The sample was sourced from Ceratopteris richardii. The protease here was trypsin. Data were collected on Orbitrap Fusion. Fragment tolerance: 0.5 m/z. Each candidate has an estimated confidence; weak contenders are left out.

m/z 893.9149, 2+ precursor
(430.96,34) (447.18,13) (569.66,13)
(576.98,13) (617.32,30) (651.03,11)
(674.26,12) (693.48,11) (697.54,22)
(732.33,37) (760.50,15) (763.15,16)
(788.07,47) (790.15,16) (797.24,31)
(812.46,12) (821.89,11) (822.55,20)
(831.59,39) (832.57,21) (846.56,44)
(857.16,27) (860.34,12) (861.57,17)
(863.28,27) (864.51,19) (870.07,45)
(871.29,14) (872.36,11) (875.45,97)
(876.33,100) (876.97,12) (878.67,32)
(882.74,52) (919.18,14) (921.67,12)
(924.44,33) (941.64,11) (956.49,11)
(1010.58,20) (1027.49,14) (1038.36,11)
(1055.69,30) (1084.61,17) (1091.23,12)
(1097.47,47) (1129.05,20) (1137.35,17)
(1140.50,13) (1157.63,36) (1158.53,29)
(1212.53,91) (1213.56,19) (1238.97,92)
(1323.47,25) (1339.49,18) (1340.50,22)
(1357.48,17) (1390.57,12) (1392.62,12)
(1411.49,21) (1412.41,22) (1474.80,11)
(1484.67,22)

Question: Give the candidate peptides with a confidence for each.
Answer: VLYAQDSDYDSVQQR 0.99

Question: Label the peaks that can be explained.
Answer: b4 447.18, y5 617.32, y6 732.33, y13++ 788.07, y8 1010.58, a9 1027.49, b9-NH3 1038.36, y9 1097.47, y10 1212.53, y10 iso1 1213.56, b12-NH3 1339.49, y11 1340.50, y12 1411.49, y12 iso1 1412.41, b13 1484.67

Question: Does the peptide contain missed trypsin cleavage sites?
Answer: No, none.

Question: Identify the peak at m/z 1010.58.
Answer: m/z 1010.58: y8, the last 8 residues (DYDSVQQR), charge 1+.

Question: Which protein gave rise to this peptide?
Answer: SET domain-containing protein (KP509_38G051800, A0A8T2Q4W0), residues 367 to 381.